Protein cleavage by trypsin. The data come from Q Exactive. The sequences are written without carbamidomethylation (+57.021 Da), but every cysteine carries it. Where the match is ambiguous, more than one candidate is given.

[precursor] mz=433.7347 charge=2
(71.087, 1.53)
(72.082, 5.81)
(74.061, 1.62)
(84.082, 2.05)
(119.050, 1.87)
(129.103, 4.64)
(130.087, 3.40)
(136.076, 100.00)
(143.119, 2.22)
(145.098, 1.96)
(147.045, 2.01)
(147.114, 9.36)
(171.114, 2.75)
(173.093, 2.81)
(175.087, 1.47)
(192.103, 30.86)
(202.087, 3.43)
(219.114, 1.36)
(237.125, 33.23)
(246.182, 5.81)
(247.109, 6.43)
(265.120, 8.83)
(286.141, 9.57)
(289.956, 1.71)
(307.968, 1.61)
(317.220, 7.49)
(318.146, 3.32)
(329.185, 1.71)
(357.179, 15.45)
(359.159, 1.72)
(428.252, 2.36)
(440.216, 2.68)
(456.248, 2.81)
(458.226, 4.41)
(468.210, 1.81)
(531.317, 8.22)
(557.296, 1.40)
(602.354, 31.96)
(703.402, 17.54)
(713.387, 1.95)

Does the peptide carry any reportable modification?
The answer is no.

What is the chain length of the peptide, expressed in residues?
The peptide is 8 residues long.

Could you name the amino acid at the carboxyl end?
K, lysine.

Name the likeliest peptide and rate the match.
YTAVDAVK
Certainty: firm, 99%

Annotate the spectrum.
{"147.114": "y1", "246.182": "y2", "317.220": "y3", "531.317": "y5", "602.354": "y6", "703.402": "y7", "265.120": "b2", "129.103": "y1-H2O", "130.087": "y1-NH3", "247.109": "b2-H2O", "318.146": "b3-H2O", "237.125": "a2", "143.119": "int. AV-CO", "145.098": "int. TA-CO", "171.114": "int. AV", "173.093": "int. TA", "286.141": "int. AVD", "357.179": "int. AVDA", "72.082": "imm. V", "74.061": "imm. T", "84.082": "imm. K-NH3", "136.076": "imm. Y"}

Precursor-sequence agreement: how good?
m/z (calc) = 433.7345; error = +0.4 ppm.

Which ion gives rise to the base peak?
Identity of m/z 136.076: imm. Y - the immonium ion of tyrosine.

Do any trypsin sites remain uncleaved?
The peptide contains none.